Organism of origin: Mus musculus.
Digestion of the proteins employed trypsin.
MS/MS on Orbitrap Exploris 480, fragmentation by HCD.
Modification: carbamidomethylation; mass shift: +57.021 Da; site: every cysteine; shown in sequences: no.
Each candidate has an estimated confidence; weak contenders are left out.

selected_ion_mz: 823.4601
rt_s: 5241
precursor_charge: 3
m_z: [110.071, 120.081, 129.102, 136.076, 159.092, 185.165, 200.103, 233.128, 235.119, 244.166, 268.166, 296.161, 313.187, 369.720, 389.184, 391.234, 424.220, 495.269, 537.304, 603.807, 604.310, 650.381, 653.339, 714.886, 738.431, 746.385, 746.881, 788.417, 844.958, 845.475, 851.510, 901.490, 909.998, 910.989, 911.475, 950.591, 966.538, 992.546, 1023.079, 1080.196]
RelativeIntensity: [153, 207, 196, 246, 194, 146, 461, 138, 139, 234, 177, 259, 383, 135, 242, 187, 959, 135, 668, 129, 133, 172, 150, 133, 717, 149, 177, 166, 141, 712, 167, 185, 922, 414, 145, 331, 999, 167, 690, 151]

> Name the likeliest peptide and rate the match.
(pyro)-QLAQLLEGRPDQSVVIPHLFPK
ID confidence: 99%
Lower-ranked matches: none

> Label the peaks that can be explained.
imm(H) 110.071, imm(F) 120.081, y1-H2O 129.102, internal-AQ 200.103, internal-PH 235.119, y2 244.166, a3 268.166, b3 296.161, internal-LAQ 313.187, y6 2+ 369.720, y3 391.234, b4 424.220, internal-PHLF 495.269, b5 537.304, b6 650.381, y6 738.431, y15 2+ 845.475, y7 851.510, y16-NH3 2+ 901.490, y16 2+ 909.998, y8 950.591, y17 2+ 966.538, b9 992.546, y18 2+ 1023.079

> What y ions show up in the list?
y2, y3, y6, y7, y8, y15, y16, y17 and y18.

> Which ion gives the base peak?
The ion y17 2+ gives the peak at m/z 966.538; it corresponds to the last 17 residues (LEGRPDQSVVIPHLFPK), charge 2+.